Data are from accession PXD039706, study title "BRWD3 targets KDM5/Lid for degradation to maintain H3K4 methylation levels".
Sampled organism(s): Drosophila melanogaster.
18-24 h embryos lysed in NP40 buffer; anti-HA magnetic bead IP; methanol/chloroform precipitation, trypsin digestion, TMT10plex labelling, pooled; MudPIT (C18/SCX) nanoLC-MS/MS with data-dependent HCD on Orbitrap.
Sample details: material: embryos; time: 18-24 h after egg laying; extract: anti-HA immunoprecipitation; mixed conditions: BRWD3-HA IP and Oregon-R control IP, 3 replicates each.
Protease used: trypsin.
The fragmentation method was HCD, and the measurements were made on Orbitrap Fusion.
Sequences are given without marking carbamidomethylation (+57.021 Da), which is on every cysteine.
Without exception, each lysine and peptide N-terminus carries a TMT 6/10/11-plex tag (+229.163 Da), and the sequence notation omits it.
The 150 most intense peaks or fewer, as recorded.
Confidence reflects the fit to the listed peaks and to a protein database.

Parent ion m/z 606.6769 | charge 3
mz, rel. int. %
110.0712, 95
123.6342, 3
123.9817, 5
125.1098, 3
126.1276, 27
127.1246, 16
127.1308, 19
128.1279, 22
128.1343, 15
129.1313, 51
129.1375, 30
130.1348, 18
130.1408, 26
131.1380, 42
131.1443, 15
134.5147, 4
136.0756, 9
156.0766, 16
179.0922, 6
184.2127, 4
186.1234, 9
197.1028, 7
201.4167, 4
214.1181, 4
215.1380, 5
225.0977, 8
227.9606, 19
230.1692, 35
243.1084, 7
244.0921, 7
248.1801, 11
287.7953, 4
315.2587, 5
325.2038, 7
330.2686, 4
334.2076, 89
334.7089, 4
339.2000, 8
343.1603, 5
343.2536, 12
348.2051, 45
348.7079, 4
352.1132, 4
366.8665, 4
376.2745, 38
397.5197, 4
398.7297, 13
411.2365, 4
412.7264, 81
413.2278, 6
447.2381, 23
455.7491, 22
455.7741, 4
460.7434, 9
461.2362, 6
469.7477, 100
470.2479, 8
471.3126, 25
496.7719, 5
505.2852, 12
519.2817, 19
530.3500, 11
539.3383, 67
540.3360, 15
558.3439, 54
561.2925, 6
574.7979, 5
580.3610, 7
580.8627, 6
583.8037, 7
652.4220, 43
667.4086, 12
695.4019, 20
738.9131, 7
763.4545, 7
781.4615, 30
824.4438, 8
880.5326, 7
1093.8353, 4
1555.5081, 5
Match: LQSHENVEIYK
Match confidence: firm, 99%
Modified residues: only the fixed ones
Chemical formula: C76[13C]8H134N18[15N]2O24
Monoisotopic mass: 1817.0089 Da
Precursor error: -0.0 ppm
Bonds covered: 10 of 10
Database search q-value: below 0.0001
Precursor neutral mass: 1817.009 Da
Order not fixed by the main ion series: none
Fragment annotation: 376.2745 y1, 539.3383 y2, 652.4220 y3, 781.4615 y4, 880.5326 y5, 343.2536 b1, 471.3126 b2, 558.3439 b3, 695.4019 b4, 348.2051 b4++, 824.4438 b5, 412.7264 b5++, 469.7477 b6++, 519.2817 b7++, 583.8037 b8++, 763.4545 y4-H2O, 339.2000 b4-H2O++, 460.7434 b6-H2O++, 461.2362 b6-NH3++, 574.7979 b8-H2O++, 315.2587 a1, 530.3500 a3, 667.4086 a4, 186.1234 internal NV-CO, 197.1028 internal SH-CO, 214.1181 internal NV, 225.0977 internal SH, 244.0921 internal EN, 343.1603 internal ENV, 110.0712 imm H, 136.0756 imm Y, 230.1692 intact tag, 126.1276 tag reporter, 127.1246 tag reporter, 127.1308 tag reporter, 128.1279 tag reporter, 128.1343 tag reporter, 129.1313 tag reporter, 129.1375 tag reporter, 130.1348 tag reporter, 130.1408 tag reporter, 131.1380 tag reporter, 131.1443 tag reporter, 348.7079 b4++ isotope, 413.2278 b5++ isotope, 470.2479 b6++ isotope